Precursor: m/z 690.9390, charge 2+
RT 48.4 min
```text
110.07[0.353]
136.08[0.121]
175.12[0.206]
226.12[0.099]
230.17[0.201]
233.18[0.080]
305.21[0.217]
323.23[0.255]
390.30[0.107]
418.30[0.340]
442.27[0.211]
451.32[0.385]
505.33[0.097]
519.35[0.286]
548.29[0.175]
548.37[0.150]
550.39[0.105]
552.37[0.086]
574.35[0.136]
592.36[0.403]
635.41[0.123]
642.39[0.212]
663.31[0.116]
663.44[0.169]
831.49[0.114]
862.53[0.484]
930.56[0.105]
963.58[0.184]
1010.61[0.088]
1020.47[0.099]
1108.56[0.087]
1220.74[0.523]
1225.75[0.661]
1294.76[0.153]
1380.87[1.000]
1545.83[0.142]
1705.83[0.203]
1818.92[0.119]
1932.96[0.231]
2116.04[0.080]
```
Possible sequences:
1. [TMTpro]-LTPSQVK[TMTpro] (95%)
Mods: a TMTpro tag on the N-terminus and a TMTpro tag on K7
Elemental formula: C50[13C]14H111N11[15N]4O17
Precursor mass error: +0.1 ppm
Explained intensity: 37%
Bonds covered: 4 of 6
Source protein: DENN domain containing 4A (Dennd4a, D4A518)
Explained peaks: 1380.87 p | 862.53 y5 | 451.32 y1 | 418.30 b1 | 519.35 b2 | 305.21 cleaved tag | 963.58 y6 | 831.49 b5 | 390.30 a1 | 930.56 b6 | 550.39 y2

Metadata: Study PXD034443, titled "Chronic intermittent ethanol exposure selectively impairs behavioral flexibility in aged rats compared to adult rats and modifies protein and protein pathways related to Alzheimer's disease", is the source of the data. Taxon: Rattus norvegicus. Conditions of this sample: material: hippocampus; time: young adult (8 weeks old at start); tmt mix: ethanol gavage and water gavage rats; fraction: 13. Digestion: trypsin. Note that the instrument was Q Exactive HF.